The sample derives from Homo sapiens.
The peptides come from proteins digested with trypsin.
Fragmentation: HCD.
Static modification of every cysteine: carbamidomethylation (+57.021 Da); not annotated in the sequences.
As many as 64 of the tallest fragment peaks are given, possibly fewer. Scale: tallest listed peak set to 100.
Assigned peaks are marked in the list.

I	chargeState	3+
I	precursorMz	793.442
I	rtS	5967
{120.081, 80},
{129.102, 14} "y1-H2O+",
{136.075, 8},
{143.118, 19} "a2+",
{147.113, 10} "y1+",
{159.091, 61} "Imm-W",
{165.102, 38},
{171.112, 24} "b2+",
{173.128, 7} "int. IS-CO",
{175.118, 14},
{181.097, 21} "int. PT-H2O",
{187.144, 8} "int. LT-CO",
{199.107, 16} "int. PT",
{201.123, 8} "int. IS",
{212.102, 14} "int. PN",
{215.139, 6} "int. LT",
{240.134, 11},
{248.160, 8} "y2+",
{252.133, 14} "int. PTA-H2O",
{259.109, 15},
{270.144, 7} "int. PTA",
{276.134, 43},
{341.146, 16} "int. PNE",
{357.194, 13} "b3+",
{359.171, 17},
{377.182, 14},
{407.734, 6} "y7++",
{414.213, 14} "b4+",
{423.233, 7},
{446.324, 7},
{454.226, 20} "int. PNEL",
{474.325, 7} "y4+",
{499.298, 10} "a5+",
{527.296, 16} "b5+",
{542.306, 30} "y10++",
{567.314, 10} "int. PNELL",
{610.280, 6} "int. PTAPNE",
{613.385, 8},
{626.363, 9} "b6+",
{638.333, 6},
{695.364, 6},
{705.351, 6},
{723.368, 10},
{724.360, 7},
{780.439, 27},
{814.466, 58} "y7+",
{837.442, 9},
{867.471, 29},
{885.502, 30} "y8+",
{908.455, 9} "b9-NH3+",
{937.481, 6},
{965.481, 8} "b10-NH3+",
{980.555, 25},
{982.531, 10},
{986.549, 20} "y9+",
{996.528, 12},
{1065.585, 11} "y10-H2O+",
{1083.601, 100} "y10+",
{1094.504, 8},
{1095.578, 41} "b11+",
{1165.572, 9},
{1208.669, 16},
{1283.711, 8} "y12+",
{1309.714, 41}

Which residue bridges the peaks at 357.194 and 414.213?
The observed gap, 57.019, agrees with the residue mass of glycine (G), 57.021.

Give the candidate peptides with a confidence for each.
GLWGLVNNAGISLPTAPNELLTK
ID confidence: 0.99
Likely interfering peptide: FQTIDLSPFLFTR (2+), giving y1+ 175.118, b2+ 276.134, b3+ 377.182, y3+ 423.233, y6+ 780.439, y7+ 867.471, y8+ 980.555, y10+ 1208.669, y11+ 1309.714